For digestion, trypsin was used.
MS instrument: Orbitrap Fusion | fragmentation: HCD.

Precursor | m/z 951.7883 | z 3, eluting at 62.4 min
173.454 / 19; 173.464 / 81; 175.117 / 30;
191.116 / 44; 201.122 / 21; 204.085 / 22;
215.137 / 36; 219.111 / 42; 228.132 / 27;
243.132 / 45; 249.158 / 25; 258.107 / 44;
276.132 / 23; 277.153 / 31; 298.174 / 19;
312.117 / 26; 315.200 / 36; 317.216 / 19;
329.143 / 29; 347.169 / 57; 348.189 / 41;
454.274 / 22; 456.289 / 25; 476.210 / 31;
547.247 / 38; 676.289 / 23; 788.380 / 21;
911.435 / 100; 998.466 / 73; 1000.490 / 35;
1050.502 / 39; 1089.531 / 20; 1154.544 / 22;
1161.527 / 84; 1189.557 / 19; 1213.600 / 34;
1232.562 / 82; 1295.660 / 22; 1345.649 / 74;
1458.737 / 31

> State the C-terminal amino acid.
Lysine (K).

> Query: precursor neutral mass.
That works out to 2852.343 Da: (m/z − 1.00728) × 3.

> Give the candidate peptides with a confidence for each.
  AFQEAESYDGPSLIIAYSPC[Carbamidomethyl]AEHGIK (99%)

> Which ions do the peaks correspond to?
191.116 a2 | 201.122 SL internal | 219.111 b2 | 258.107 QE internal | 276.132 FQ internal | 298.174 PSL internal | 317.216 y3 | 329.143 QEA internal | 347.169 b3 | 348.189 IAY internal | 454.274 y4 | 476.210 b4 | 547.247 b5 | 676.289 b6 | 911.435 y8 | 998.466 y9 | 1089.531 y20^2 | 1161.527 y10 | 1189.557 y22^2 | 1232.562 y11 | 1345.649 y12 | 1458.737 y13

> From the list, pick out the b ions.
b2, b3, b4, b5 and b6.

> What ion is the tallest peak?
It is y8 at m/z 911.435: the last 8 residues (PCAEHGIK), charge 1+.

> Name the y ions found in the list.
y3, y4, y8, y9, y10, y11, y12, y13, y20 and y22.